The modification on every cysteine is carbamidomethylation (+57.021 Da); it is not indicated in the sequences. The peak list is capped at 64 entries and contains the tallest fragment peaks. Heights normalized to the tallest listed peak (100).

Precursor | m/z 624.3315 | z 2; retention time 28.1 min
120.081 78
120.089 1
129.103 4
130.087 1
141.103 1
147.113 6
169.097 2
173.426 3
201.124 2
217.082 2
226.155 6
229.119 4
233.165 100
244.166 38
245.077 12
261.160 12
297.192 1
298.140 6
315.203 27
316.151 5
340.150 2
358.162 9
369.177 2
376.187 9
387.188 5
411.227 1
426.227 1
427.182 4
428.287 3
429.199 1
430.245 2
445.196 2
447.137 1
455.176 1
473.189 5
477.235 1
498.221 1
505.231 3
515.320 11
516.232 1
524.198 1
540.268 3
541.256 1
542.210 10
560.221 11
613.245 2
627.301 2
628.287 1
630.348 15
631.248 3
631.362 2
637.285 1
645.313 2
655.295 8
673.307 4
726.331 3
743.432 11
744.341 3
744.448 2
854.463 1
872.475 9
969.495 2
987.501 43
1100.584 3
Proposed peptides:
- FIDEIDSIAPK: 0.99
Mods: none
Molecular formula: C57H90N12O19
Mass error: +3.1 ppm
Explained intensity: 85%
Backbone bonds with an ion: 10 of 10
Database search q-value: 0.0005
Specificity: one end was not made by the enzyme
Peak annotations:
- a2, 233.165
- imm. F, 120.081
- y9, 987.501
- y2, 244.166
- y3, 315.203
- y6, 630.348
- b2, 261.160
- int DE, 245.077
- y7, 743.432
- y5, 515.320
- int IDE, 358.162
- y8, 872.475
- b3, 376.187
- y2-H2O, 226.155
- int IDS-H2O, 298.140
- y1, 147.113
- int DEID, 473.189
- int IDS, 316.151
- int DSIA, 387.188
- int ID, 229.119
- y1-H2O, 129.103
- b4, 505.231
- y10, 1100.584
- y4, 428.287
- y9-H2O, 969.495
- int DE-CO, 217.082
- int IDE-H2O, 340.150
- int SI, 201.124
- int EIDS, 445.196
- int AP, 169.097
- y8-H2O, 854.463
- y1-NH3, 130.087
- y3-H2O, 297.192
- a4, 477.235
- int AP-CO, 141.103

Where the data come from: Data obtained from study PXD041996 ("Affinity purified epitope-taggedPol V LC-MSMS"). Derived from Arabidopsis thaliana. Conditions of this sample: strain: T87 cell line; material: cultured cells; genotype: stably expressing 3xFLAG-10xHis-NRPE1 and GFP; extract: anti-FLAG affinity purified Pol V complex; medium: JPL3 medium. Proteolytic enzyme: trypsin. Fragment spectra were generated by HCD and measured on Q Exactive.